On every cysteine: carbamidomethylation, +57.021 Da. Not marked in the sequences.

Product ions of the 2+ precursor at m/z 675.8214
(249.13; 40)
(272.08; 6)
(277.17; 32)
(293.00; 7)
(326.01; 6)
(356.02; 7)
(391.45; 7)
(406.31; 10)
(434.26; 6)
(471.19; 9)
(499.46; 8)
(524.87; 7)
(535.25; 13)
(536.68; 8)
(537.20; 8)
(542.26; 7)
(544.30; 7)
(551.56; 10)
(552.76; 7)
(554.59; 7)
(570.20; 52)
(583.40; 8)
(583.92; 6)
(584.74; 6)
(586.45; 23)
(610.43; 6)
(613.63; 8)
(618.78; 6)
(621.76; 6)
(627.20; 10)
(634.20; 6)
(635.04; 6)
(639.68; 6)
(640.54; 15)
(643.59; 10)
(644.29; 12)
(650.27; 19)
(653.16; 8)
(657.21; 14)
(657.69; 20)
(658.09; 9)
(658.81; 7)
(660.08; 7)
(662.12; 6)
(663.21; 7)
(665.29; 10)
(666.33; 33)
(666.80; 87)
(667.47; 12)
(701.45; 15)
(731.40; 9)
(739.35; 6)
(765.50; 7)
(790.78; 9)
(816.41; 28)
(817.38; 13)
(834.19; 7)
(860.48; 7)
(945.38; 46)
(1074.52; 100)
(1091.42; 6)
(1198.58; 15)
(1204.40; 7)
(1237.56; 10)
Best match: IYEEDDSPAALK [very strong]
Formula: C59H91N13O23; Calculated mass: 1349.6351 Da; Precursor error: -5.1 ppm; Intensity explained: 50%; Bond coverage: 9 of 11; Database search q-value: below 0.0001; From protein: Mercuric reductase (AB1Y20_007102, A0AB34J2A8); Precursor neutral mass: 1349.628 Da
Annotated peaks: 249.13 -> a2+, 277.17 -> b2+, 406.31 -> b3+, 499.46 -> y5+, 535.25 -> b4+, 586.45 -> y6+, 650.27 -> b5+, 666.80 -> precursor-H2O++, 701.45 -> y7+, 816.41 -> y8+, 817.38 -> y8+ iso1, 945.38 -> y9+, 1074.52 -> y10+, 1091.42 -> b10+, 1204.40 -> b11+, 1237.56 -> y11+

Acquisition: Taxon: Prymnesium parvum. The peptides come from proteins digested with trypsin. Fragmentation: CID; instrument: Orbitrap Fusion. Low-resolution MS/MS; allow 0.5 m/z on fragment masses.